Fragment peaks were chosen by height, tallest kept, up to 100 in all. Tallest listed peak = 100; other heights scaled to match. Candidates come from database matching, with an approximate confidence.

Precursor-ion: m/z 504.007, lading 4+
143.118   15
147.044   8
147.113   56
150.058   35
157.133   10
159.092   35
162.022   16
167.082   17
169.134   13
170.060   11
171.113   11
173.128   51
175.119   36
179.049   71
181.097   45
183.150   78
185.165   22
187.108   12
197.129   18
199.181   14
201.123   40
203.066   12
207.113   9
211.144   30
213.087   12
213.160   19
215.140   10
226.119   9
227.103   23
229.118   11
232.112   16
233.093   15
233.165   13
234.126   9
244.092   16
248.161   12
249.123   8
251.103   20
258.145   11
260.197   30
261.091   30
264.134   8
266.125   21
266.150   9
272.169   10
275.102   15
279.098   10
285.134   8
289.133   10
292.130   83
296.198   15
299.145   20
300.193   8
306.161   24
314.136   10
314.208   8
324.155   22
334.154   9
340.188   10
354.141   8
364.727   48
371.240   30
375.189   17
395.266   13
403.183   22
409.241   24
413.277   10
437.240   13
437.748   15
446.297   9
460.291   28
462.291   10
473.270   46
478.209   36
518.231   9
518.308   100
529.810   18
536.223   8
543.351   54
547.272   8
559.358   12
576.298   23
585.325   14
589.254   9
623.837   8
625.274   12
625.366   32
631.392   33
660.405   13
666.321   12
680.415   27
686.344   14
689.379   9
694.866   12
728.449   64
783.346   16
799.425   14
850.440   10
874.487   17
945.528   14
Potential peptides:
* YQWFSDQIAGHHPSVIK - secure, 99%
PTMs: none | Formula: C94H133N25O25 | Theoretical neutral mass: 2011.9904 Da | Bonds covered: 12 of 16 | Measured neutral mass: 2011.999 Da
Peaks accounted for: 147.113: y1; 159.092: immonium W; 215.140: y4-17^2; 260.197: y2; 264.134: a2; 266.125: AGH internal; 275.102: b2-17; 292.130: b2; 300.193: SVI internal; 403.183: AGHH internal; 409.241: y7^2; 437.748: y8^2; 446.297: y4; 473.270: y9^2; 478.209: b3; 529.810: y10^2; 543.351: y5; 585.325: y11-17^2; 625.274: b4; 680.415: y6; 694.866: y13^2; 874.487: y8; 945.528: y9

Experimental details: Digestion: trypsin. Fragmentation mode: HCD.